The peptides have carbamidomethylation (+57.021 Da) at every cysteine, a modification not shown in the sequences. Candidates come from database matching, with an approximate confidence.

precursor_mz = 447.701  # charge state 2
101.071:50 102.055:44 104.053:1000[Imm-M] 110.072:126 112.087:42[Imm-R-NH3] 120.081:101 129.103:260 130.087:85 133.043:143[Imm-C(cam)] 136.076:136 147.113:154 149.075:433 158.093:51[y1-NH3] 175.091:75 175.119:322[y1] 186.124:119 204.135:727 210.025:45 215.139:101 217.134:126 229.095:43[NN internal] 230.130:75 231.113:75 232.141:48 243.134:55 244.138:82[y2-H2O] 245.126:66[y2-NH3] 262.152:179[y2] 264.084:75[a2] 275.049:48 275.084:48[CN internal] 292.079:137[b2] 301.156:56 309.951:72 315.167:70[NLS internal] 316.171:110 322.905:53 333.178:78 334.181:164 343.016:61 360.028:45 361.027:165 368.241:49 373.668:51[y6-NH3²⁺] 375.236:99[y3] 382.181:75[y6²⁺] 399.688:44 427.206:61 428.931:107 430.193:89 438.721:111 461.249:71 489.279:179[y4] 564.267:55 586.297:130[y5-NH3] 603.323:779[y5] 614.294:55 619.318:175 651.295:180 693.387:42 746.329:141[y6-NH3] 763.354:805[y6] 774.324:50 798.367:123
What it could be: {"MCNNLSR": 0.99}
Theoretical neutral mass: 893.3848 Da; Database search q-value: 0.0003

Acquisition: Taxon: Bombyx mori. The sample: material: whole animal; time: pupa, day 3 post-pupation; stage: pupa. Digestion was done with trypsin. The instrument in this experiment was Orbitrap Exploris 480; ions were fragmented by HCD.